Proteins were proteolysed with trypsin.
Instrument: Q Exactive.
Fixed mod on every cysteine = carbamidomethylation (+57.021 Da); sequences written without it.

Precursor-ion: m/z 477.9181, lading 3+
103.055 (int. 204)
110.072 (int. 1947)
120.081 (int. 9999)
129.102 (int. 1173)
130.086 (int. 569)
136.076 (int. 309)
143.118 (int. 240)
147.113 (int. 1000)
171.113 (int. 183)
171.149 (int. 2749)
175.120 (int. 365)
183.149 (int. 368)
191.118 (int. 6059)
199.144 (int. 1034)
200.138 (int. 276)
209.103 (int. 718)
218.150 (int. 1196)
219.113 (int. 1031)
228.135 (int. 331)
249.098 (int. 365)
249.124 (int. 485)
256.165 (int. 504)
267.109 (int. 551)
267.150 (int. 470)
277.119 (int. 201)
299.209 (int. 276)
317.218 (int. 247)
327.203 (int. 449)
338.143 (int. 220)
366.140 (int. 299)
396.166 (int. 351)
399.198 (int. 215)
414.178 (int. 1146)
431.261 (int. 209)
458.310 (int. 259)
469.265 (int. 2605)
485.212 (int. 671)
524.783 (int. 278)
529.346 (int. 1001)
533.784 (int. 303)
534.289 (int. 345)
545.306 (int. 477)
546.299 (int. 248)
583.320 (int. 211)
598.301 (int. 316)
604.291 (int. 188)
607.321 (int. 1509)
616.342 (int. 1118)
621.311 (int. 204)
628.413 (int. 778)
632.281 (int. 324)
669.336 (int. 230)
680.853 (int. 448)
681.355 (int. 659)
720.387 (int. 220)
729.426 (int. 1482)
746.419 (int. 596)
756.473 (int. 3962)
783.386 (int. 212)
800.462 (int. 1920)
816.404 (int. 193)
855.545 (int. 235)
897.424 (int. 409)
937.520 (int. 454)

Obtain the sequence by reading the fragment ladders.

The 3+ precursor ion, m/z 477.9181, has neutral mass 1430.732 Da.

The y series goes from the C-terminus, and its starting value is water plus a proton (19.018):
y1 147.113: +128.095 = K
y2 218.150: +71.037 = A
y3 317.218: +99.068 = V
y4 431.261: +114.043 = N
y5 545.306: +114.045 = N
y6 616.342: +71.036 = A
y7 729.426: +113.084 = L/I
y8 800.462: +71.036 = A
y9 937.520: +137.058 = H
The whole peptide (MH+) lies 494.22 above the last y ion, matching unidentified residues

The b ions, taken from the N-terminus, build up from a proton (1.007):
b2 219.113: +218.106 = tentatively A + F, order unknown
b 632.281: +413.168 = unidentified residues
b 816.404: +184.123 = tentatively A + L/I, order unknown

From b 219.113, y 937.520 and the neutral mass: 276.11 = tentatively E + F, order unknown

That gives <218.106><276.11>HALANNVAK; these steps do not settle the rest. L stands for leucine or isoleucine, which have the same mass.

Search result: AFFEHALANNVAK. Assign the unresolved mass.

AF weighs 218.106, for the gap of 218.106.
FE weighs 276.111, for the gap of 276.11.
Peptide mass: 1430.731 Da (calculated).

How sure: secure, 99%
Fragment ions: 110.07 is imm(H) | 120.08 is imm(F) | 129.10 is y1-H2O | 130.09 is y1-NH3 | 143.12 is int VA-CO | 147.11 is y1 | 171.11 is int VA | 191.12 is a2 | 200.14 is y2-H2O | 209.10 is int HA | 218.15 is y2 | 219.11 is b2 | 249.10 is int EH-H2O | 249.12 is int FE-CO | 256.17 is int ALA | 267.11 is int EH | 277.12 is int FE | 299.21 is y3-H2O | 317.22 is y3 | 338.14 is int EHA | 396.17 is int FEH-H2O | 399.20 is int ANNV | 414.18 is int FEH | 431.26 is y4 | 469.27 is y9 2+ | 485.21 is int FEHA | 524.78 is y10-H2O 2+ | 533.78 is y10 2+ | 534.29 is y10 2+ isotope | 545.31 is y5 | 604.29 is a5 | 607.32 is y11 2+ | 616.34 is y6 | 632.28 is b5 | 680.85 is y12 2+ | 681.36 is y12 2+ isotope | 729.43 is y7 | 800.46 is y8 | 816.40 is b7 | 937.52 is y9